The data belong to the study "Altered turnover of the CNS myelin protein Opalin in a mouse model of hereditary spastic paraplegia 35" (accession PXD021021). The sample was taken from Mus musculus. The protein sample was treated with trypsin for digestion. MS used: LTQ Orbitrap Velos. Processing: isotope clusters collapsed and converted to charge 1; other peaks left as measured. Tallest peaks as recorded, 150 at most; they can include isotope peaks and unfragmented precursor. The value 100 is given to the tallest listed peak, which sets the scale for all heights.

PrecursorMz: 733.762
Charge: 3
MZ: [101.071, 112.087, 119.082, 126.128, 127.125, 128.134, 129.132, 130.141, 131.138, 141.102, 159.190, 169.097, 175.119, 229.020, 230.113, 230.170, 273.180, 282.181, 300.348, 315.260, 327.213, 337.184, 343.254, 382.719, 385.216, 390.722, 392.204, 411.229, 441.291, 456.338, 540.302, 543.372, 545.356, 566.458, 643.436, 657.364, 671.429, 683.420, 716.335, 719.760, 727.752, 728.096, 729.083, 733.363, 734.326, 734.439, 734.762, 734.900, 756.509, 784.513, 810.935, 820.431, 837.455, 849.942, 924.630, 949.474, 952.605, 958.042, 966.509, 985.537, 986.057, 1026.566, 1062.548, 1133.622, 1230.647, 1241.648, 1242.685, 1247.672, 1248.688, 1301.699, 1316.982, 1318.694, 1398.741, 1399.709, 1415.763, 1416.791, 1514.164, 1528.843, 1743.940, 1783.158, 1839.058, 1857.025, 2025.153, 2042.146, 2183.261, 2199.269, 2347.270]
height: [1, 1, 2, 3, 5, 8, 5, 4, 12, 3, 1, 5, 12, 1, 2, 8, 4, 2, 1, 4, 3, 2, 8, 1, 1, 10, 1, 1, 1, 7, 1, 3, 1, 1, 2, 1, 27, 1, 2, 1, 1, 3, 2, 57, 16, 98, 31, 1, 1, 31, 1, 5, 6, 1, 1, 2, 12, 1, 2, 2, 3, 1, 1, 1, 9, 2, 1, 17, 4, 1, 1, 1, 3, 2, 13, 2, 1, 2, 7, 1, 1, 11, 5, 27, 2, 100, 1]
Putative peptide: (tmt)-IISQLPAPALEYETLRR (0.99)
Modifications: a TMT 6/10/11-plex tag on the N-terminus
Molecular formula: C97[13C]4H168N25[15N]O28
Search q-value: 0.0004
Source protein: Dystonin (Dst, Q91ZU6)
Residues: 5781-5797
Organism: Mus musculus
Measured neutral mass: 2198.264 Da
Peak annotations:
175.119  y1
545.356  y4
273.180  y4++
837.455  y6
966.509  y7
540.302  y8++
1247.672  y10
1415.763  y12
1528.843  y13
1743.940  y15
1857.025  y16
343.254  b1
456.338  b2
543.372  b3
671.429  b4
784.513  b5
952.605  b7
2025.153  b16
657.364  y5-NH3
820.431  y6-NH3
949.474  y7-NH3
1062.548  y8-NH3
1230.647  y10-NH3
1398.741  y12-NH3
315.260  a1
643.436  a4
727.752  p-H2O+++
2199.269  p
141.102  PA-CO internal
169.097  PA internal
282.181  LPA internal
101.071  imm Q
112.087  imm R-NH3
230.170  whole tag
126.128  reporter
127.125  reporter
128.134  reporter
129.132  reporter
130.141  reporter
131.138  reporter